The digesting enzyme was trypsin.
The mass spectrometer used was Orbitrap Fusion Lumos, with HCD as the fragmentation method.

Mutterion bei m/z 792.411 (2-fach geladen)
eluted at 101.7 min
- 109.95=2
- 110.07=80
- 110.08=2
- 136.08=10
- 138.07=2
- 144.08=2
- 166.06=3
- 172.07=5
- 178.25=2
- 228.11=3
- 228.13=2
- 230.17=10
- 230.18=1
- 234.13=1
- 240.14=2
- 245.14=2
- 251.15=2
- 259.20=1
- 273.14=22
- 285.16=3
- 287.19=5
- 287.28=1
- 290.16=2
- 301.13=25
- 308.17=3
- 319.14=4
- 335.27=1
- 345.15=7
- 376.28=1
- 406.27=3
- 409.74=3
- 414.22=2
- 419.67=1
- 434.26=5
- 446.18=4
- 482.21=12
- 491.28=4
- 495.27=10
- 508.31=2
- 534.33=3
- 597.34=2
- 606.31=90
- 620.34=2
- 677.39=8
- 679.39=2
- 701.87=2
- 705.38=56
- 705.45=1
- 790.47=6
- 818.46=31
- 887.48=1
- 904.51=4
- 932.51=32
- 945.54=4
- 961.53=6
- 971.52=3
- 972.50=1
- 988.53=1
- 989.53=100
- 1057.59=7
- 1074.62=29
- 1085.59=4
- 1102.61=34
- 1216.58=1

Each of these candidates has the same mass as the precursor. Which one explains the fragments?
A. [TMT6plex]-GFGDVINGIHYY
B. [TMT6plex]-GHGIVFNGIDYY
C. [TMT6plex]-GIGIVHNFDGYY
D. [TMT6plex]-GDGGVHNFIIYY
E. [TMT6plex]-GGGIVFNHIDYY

Option A.

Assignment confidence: 99%
Fragment ions: b8 989.53; b4 606.31; H immonium 110.07; b5 705.38; b9 1102.61; b7 932.51; b6 818.46; a9 1074.62; int HY 301.13; int HY-CO 273.14; y3 482.21; Y immonium 136.08; whole tag 230.17; a5 677.39; y2 345.15; a6 790.47; a8 961.53; b1 287.19; int NG 172.07; b2 434.26; b9-NH3 1085.59; a7 904.51; b3 491.28; int GIH 308.17; a2 406.27; int ING 285.16; b8-H2O 971.52; int IH 251.15; int NG-CO 144.08; b10^2+ 620.34; int IN 228.13; int IHY 414.22; b11^2+ 701.87; a1 259.20; b8-NH3 972.50